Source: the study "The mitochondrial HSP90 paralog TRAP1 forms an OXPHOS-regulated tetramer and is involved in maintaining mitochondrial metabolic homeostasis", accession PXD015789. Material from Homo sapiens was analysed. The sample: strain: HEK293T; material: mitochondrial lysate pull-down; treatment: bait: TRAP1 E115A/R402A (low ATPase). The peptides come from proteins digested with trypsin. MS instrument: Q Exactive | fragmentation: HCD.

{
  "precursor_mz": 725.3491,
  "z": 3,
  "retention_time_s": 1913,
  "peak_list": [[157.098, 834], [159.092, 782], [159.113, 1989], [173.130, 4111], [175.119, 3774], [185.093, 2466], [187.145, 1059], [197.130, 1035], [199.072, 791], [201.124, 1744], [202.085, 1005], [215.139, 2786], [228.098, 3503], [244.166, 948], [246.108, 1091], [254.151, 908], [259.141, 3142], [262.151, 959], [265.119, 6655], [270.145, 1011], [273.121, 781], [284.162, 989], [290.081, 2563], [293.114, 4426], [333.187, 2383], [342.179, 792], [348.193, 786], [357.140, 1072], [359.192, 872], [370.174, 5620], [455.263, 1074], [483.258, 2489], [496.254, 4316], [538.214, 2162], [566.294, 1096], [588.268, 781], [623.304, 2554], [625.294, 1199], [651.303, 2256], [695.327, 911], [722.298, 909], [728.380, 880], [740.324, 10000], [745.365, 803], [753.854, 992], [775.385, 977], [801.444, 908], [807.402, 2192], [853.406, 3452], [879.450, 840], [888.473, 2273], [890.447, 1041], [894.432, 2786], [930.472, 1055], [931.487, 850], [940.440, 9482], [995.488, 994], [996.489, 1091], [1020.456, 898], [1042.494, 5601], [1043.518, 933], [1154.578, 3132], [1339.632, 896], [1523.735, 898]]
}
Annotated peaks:
m/z 157.098: internal PS-28
m/z 173.130: internal SL-28
m/z 175.119: y1
m/z 185.093: internal PS
m/z 187.145: internal LT-28
m/z 197.130: internal LT-18
m/z 201.124: internal SL
m/z 215.139: internal LT
m/z 228.098: internal SSA-18
m/z 246.108: internal SSA
m/z 262.151: y2
m/z 265.119: a2
m/z 273.121: internal SGQ
m/z 293.114: b2
m/z 333.187: y3
m/z 359.192: internal SSAL
m/z 370.174: internal PSGQ
m/z 483.258: internal PSGQL
m/z 496.254: y4
m/z 538.214: b5
m/z 623.304: a6
m/z 625.294: y5
m/z 651.303: b6
m/z 740.324: y6
m/z 753.854: y14-17^2+
m/z 853.406: y7
m/z 940.440: y8
m/z 1020.456: b10
m/z 1154.578: y10
m/z 1339.632: y12
m/z 1523.735: y14
Suggested sequence: YESSALPSGQLTSLS[+27.9949]EYASR (90%)
Mods: formylation on S15
Chemical formula: C93H144N24O36
Precursor error: +3.7 ppm
Explained intensity: 66%
Cleavages seen: 13 of 19
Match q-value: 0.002
Protein match: Heat shock protein 75 kDa, mitochondrial (TRAP1, Q12931)
Protein's organism: Homo sapiens
Observed mass: 2173.025 Da